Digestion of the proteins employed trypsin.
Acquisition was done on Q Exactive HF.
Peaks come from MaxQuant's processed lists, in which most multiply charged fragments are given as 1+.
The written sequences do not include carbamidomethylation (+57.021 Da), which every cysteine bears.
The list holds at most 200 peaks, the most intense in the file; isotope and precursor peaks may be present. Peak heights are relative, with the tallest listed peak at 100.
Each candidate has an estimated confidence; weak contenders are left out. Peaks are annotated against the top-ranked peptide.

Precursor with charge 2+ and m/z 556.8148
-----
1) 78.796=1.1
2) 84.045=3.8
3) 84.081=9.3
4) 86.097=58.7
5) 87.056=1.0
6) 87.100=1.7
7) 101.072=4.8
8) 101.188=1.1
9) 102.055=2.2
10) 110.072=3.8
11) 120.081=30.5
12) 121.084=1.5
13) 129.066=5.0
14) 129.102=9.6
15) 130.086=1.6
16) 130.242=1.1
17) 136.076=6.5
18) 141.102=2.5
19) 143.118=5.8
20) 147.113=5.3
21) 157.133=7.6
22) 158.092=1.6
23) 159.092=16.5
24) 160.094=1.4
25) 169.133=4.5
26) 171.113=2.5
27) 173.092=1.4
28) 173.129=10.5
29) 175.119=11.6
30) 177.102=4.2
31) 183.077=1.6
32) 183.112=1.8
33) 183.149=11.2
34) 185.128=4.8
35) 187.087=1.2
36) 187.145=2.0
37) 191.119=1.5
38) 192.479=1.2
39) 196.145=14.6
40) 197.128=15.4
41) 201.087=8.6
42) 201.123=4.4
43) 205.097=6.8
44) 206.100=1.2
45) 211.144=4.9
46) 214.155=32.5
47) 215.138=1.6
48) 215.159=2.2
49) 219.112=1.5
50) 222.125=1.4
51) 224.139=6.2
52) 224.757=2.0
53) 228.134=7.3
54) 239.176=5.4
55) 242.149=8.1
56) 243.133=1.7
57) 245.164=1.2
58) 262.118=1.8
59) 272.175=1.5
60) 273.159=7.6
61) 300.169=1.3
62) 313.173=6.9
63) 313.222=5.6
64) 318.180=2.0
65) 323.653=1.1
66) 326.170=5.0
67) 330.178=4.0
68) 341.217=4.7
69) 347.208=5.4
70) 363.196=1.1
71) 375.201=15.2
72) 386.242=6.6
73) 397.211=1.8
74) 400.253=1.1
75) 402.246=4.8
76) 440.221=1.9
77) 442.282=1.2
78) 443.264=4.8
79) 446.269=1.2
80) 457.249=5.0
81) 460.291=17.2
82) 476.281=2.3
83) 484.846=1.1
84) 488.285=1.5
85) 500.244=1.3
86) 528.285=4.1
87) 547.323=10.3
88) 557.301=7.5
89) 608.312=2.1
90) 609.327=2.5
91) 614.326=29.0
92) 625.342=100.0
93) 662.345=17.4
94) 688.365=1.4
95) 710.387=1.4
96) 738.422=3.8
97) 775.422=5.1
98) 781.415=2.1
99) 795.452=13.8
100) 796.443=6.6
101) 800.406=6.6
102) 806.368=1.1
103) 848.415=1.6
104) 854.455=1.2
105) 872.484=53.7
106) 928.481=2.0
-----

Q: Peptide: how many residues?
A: 11 residues long.

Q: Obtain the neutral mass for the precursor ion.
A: 1111.615 Da, found by subtracting 1.00728 from the m/z and multiplying the difference by 2.

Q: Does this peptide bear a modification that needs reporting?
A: No, none to report.

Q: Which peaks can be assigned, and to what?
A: 84.045 -> immonium Q-NH3 | 86.097 -> immonium L/I | 87.100 -> immonium L/I isotope | 101.072 -> immonium Q | 120.081 -> immonium F | 121.084 -> immonium F isotope | 158.092 -> y1-NH3 | 175.119 -> y1 | 177.102 -> a2 | 187.087 -> b2-H2O | 205.097 -> b2 | 206.100 -> b2 isotope | 228.134 -> internal GLG | 300.169 -> b3-H2O | 313.173 -> y6^2 | 318.180 -> b3 | 341.217 -> internal GLGL | 347.208 -> a4 | 375.201 -> b4 | 440.221 -> y4-NH3 | 457.249 -> y4 | 460.291 -> a5 | 488.285 -> b5 | 528.285 -> y5 | 608.312 -> y6-NH3 | 625.342 -> y6 | 738.422 -> y7 | 795.452 -> y8

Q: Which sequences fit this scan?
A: FGLGLPAGPQR - very strong

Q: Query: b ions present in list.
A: b2, b3, b4 and b5.

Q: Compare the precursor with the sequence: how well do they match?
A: The deviation from the calculated m/z of 556.8142 is +1.1 ppm.

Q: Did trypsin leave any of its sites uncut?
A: It has none.

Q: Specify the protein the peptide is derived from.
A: Peptidase M3A/M3B catalytic domain-containing protein (VDGE_07942, A0A444S5W7), residues 144 to 154; number of other genes with the same peptide: 1.